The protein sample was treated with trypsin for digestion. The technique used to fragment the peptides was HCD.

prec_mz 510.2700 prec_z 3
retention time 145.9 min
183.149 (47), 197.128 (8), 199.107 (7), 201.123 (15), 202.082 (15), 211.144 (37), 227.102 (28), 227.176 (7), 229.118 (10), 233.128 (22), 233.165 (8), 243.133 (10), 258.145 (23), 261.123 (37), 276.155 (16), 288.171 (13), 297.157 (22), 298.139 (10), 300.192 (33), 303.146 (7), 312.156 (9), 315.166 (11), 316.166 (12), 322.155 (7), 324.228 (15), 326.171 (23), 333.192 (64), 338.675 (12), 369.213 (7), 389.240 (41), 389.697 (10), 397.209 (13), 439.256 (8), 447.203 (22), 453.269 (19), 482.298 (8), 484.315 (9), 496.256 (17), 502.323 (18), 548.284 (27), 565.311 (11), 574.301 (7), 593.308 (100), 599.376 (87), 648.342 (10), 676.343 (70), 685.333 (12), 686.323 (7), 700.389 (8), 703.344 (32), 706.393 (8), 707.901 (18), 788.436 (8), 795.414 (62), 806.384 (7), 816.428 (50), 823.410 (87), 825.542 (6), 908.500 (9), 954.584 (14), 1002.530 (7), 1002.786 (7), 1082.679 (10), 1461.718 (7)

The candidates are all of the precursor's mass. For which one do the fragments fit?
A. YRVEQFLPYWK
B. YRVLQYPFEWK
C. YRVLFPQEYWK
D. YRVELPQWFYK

It's A: YRVEQFLPYWK. The b and y ion matches total 9 for A, 1 for B, 2 for C and 1 for D.

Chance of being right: 99%
Matched peaks:
333.19: y2
496.26: y3
593.31: y4
297.16: y4^2+
706.39: y5
548.28: b4
676.34: b5
338.68: b5^2+
823.41: b6
316.17: y2-NH3
303.15: b2-NH3
806.38: b6-NH3
648.34: a5
795.41: a6
447.20: internal PYW
Probable co-eluting peptide: ISNMKELLPILEK [z=3] - b2 201.12, y2 276.16, b3 315.17, y3 389.24, y4 502.32, b5 574.30, y5 599.38, b6 703.34, b7 816.43, y7 825.54, y8 954.58, y9 1082.68